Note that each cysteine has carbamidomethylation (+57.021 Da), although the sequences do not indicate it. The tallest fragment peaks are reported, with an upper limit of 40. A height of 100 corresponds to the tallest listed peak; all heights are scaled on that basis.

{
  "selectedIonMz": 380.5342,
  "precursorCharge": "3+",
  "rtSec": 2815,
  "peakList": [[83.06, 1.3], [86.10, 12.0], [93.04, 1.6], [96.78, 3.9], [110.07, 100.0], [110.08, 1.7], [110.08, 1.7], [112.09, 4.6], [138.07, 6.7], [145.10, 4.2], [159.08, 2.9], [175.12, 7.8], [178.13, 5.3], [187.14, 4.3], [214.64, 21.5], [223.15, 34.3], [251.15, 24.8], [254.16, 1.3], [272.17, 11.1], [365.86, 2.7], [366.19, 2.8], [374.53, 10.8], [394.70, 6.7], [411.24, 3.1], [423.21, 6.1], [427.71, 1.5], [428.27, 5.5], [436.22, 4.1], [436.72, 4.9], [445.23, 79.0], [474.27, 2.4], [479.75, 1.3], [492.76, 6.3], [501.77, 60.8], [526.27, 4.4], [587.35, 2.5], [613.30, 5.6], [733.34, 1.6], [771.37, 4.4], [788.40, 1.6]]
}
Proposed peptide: HLTGTSDRPR
Match probability: 99%
Other contenders: -
Calculated monoisotopic mass: 1138.5843 Da
Explained intensity: 89%
Cleavages seen: 7 of 9
Assignments: {"y(1)": 175.12, "y(2)": 272.17, "y(3)": 428.27, "y(3)²⁺": 214.64, "y(6)²⁺": 366.19, "y(7)": 788.40, "y(7)²⁺": 394.70, "y(8)²⁺": 445.23, "y(9)²⁺": 501.77, "b(2)": 251.15, "y(2)-H2O": 254.16, "y(3)-NH3": 411.24, "y(4)-NH3": 526.27, "y(5)-NH3": 613.30, "y(7)-NH3": 771.37, "y(8)-H2O²⁺": 436.22, "y(9)-H2O²⁺": 492.76, "a(2)": 223.15, "precursor-H2O³⁺": 374.53, "int(TG)": 159.08, "imm. L/I": 86.10, "imm. H": 110.07, "imm. R-NH3": 112.09}

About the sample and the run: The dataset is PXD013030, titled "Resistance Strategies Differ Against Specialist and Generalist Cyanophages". Conditions of this sample: organism: Synechococcus; treatment: cyanophage infection. Protease used: trypsin. Instrument: Q Exactive; fragmentation: HCD.